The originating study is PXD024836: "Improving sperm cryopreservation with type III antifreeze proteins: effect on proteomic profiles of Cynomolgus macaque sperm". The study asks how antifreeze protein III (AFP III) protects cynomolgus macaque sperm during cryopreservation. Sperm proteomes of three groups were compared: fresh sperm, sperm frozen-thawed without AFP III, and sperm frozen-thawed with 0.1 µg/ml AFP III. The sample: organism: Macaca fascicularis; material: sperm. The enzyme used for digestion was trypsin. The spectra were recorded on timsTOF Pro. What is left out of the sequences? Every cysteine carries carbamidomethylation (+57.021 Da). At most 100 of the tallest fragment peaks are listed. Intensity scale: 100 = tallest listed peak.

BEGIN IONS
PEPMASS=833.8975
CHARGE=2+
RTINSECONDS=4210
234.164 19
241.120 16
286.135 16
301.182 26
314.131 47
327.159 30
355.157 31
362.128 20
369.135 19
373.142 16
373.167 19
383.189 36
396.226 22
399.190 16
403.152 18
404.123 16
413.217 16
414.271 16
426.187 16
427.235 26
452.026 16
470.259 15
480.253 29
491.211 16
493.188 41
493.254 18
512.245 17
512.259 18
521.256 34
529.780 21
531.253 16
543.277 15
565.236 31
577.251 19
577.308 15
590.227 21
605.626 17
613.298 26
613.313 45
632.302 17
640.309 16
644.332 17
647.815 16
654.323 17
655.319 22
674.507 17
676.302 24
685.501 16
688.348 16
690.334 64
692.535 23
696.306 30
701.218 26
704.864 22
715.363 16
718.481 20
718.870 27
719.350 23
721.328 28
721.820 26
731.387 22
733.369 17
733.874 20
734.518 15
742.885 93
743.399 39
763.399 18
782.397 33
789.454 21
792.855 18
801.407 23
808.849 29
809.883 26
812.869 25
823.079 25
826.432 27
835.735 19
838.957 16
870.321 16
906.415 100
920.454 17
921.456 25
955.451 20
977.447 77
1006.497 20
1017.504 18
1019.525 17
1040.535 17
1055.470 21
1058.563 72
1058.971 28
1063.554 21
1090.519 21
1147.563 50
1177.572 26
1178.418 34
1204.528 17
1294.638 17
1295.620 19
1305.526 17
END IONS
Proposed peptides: {"GN(deam)SIFGLAPMLSDTDK": 0.70, "anything else": 0.30}
Measured neutral mass: 1665.780 Da
Identified fragments: 565.236 (y5+) | 906.415 (y8+) | 977.447 (y9+) | 1090.519 (y10+) | 1147.563 (y11+) | 1294.638 (y12+) | 647.815 (y12++) | 373.167 (b4+) | 577.251 (b6+) | 690.334 (b7+) | 355.157 (b4-H2O+)